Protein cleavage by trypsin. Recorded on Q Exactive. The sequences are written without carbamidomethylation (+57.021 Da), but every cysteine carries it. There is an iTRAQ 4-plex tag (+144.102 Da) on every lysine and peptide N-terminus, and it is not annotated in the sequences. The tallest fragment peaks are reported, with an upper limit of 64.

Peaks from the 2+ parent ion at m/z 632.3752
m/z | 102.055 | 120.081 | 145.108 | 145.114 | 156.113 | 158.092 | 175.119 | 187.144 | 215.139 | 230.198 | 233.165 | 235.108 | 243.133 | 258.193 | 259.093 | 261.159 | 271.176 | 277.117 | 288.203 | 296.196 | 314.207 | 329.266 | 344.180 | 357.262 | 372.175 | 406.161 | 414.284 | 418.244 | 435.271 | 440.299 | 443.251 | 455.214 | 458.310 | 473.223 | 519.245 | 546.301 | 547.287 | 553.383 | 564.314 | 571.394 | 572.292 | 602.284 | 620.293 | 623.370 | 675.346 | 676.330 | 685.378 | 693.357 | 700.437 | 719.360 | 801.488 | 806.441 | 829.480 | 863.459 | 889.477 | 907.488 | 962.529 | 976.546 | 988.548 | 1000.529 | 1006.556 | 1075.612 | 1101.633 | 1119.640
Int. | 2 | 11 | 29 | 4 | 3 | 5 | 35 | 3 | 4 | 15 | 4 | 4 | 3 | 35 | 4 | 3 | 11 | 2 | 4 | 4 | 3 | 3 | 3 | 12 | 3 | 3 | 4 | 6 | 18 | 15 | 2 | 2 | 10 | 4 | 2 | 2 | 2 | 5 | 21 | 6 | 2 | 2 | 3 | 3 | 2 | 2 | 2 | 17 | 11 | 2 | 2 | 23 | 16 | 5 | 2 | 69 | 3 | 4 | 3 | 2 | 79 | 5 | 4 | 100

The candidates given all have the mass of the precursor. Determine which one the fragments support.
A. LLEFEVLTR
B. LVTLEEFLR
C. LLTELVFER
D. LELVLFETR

(B)
A count of matched b and y ions gives 3 for A, 15 for B, 3 for C and 3 for D.

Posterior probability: 99%
Assigned peaks:
  1006.556 y8
  907.488 y7
  175.119 y1
  258.193 b1
  145.108 tag ion
  806.441 y6
  564.314 y4
  435.271 y3
  693.357 y5
  829.480 b6
  230.198 a1
  440.299 b3-H2O
  357.262 b2
  700.437 b5
  120.081 Imm-F
  271.176 y2-NH3
  458.310 b3
  418.244 y3-NH3
  571.394 b4
  158.092 y1-NH3
  553.383 b4-H2O
  215.139 int TL
  473.223 int TLEE
  233.165 int FL-CO
  259.093 int EE
  976.546 b7
  296.196 int VTL-H2O
  288.203 y2
  372.175 int LEE
  406.161 int EEF
  623.370 prec-H2O++
  988.548 y8-H2O
  329.266 a2
  344.180 int TLE
  314.207 int VTL
  243.133 int LE
  187.144 int TL-CO
  261.159 int FL
  889.477 y7-H2O
  277.117 int EF
  675.346 y5-H2O
  519.245 int LEEF
  102.055 Imm-E
  547.287 y4-NH3
  546.301 y4-H2O
  676.330 y5-NH3
  443.251 int VTLE
  801.488 a6